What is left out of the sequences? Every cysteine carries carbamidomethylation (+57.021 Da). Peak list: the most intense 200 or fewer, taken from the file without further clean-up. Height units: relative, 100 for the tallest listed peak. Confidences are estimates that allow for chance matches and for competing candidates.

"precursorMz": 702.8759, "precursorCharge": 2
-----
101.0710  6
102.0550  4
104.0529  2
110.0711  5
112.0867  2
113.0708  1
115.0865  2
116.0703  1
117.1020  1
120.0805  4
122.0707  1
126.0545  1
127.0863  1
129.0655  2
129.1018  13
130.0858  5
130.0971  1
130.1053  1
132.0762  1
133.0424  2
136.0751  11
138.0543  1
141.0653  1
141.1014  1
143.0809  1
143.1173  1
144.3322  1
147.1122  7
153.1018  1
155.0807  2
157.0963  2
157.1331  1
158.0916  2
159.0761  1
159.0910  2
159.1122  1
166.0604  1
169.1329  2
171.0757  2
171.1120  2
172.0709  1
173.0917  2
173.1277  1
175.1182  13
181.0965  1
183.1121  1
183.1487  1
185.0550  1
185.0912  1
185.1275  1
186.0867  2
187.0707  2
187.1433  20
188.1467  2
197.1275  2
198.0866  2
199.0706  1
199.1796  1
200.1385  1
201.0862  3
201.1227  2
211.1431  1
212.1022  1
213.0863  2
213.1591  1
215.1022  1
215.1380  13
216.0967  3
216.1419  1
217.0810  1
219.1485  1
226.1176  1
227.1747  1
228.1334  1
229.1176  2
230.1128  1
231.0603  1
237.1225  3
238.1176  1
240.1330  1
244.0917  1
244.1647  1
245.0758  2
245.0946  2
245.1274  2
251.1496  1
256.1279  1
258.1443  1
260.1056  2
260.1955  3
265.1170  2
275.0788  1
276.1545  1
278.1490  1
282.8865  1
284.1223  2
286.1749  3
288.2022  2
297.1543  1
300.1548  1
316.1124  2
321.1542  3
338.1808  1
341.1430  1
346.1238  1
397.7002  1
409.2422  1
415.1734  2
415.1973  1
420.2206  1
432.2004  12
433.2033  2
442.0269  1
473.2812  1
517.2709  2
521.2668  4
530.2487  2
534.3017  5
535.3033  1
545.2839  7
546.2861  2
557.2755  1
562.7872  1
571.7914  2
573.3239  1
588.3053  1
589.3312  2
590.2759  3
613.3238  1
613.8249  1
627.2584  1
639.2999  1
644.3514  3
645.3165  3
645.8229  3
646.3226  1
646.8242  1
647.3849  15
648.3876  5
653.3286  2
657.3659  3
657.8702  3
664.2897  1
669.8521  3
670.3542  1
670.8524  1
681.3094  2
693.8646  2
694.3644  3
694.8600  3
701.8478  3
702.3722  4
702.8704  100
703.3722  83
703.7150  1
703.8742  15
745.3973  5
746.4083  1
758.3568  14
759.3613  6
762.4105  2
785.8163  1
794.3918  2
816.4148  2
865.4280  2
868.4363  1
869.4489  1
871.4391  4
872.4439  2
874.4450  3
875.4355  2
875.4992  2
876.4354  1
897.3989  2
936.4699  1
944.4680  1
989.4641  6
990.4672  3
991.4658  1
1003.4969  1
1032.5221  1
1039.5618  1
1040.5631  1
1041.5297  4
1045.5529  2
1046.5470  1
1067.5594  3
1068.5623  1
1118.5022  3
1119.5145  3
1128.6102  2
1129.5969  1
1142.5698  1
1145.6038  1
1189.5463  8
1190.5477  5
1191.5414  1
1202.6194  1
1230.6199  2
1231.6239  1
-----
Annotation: y1 +R 175.1182, y2 +Y 338.1808, y4 +PV 534.3017, y5 +I 647.3849, y6 +D 762.4105, y7 +L 875.4992, y9++ +NR 573.3239, b2 +VC 260.1056, b4 +NR 530.2487, b6 +LD 758.3568, b7 +I 871.4391, b9 +PV 1067.5594, b10 +Y 1230.6199, y1-NH3 158.0916, y2-NH3 321.1542, y3-NH3 420.2206, y4-NH3 517.2709, y9-NH3 1128.6102, a9 1039.5618, precursor-H2O++ 693.8646, precursor-NH3++ 694.3644, precursor++ 702.8704, imm. R-NH3 112.0867, imm. C(cam) 133.0424, imm. Y 136.0751, y4 isotope 535.3033, y5 isotope 648.3876, precursor-NH3++ isotope 694.8600, precursor++ isotope 703.3722, precursor++ 2nd isotope 703.8742, b6 isotope 759.3613, b7 isotope 872.4439, a9 isotope 1040.5631, b9 isotope 1068.5623, b10 isotope 1231.6239
Candidates, best first: {"VCNRLDIPVYR": "99%"}
Chemical formula: C61H101N19O17S; Explained intensity: 47%; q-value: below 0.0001; Protein's organism: Sparus aurata; Observed mass: 1403.737 Da
Apparently also in the isolation window: TLAEDETVLPCR, 2+, precursor 702.35. Ions: b2 215.1380, b3 286.1749, y3 432.2004, y4 545.2839, y5 644.3514, y6 745.3973, y7 874.4450, y8 989.4641, y9 1118.5022, y10 1189.5463

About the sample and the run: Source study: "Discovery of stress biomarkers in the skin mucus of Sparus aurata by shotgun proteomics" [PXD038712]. Sample source (organism): Sparus aurata. Recorded for this sample: material: skin mucus; treatment: hypoxia. Digested with trypsin. The instrument was Q Exactive.